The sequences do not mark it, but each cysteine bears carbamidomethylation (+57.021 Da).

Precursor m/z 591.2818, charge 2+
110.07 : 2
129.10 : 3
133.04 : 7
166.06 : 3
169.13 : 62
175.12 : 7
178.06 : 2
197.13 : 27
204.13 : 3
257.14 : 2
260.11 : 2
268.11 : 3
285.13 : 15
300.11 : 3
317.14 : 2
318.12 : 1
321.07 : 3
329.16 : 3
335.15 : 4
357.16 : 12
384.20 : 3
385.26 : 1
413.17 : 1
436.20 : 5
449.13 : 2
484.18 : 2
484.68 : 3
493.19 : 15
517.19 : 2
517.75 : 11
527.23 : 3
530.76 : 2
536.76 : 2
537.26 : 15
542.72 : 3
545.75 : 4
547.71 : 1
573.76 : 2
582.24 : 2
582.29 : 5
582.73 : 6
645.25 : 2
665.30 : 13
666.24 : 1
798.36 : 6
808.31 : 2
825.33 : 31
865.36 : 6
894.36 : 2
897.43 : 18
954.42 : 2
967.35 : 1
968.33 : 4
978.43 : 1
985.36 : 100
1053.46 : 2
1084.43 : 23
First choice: FHVEEEGKGK, carrying a sodium ion in place of a proton (+21.982 Da) at an undetermined site - 40%
Peak annotations:
110.07	imm(H)
129.10	y1-18
204.13	y2
257.14	a2
285.13	b2
384.20	b3
517.75	y9^2
798.36	y7
897.43	y8
978.43	b8

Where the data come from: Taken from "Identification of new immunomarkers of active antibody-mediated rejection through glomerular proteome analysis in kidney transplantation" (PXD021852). Species sampled: Homo sapiens. Experimental condition: material: laser-microdissected glomeruli from FFPE kidney allograft biopsy. The digestion used trypsin. Instrument used: Orbitrap Fusion Lumos.